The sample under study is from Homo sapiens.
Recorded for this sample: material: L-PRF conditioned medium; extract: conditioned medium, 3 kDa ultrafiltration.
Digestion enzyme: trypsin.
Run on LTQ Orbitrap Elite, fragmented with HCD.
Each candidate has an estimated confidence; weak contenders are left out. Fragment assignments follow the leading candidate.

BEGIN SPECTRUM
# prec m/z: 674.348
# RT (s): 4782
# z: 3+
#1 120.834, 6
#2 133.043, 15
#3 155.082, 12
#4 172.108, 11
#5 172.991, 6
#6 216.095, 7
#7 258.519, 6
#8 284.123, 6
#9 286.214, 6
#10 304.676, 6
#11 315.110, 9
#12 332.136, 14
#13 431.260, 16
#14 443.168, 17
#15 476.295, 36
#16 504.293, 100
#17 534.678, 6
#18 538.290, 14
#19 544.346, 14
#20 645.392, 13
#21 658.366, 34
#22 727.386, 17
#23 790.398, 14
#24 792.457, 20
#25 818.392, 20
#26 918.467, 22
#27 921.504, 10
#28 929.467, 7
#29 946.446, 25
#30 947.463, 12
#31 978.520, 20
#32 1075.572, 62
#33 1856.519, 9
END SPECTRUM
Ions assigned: 431.260 y4, 544.346 y5 +L, 645.392 y6 +T, 792.457 y7 +F, 921.504 y8 +E, 978.520 y9 +G, 1075.572 y10 +P, 538.290 y10^2, 504.293 b4, 658.366 b6 +PG, 818.392 b7 +C(+57.02), 946.446 b8 +Q, 476.295 a4, 790.398 a7, 155.082 int. PG, 284.123 int. PGE, 315.110 int. PGC(+57.02), 443.168 int. PGC(+57.02)Q, 133.043 imm C(cam)
Rank 1: RTFVPGC(+57.02)QPGEFTLGNIK
Confidence: 99%
Intensity explained: 77%
Cleavages seen: 10 of 17
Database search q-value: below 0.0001
Source protein: Neutrophil gelatinase-associated lipocalin (LCN2, P80188)
Protein positions: 101-118
Observed mass: 2020.022 Da
Cleavage: one end was not made by the enzyme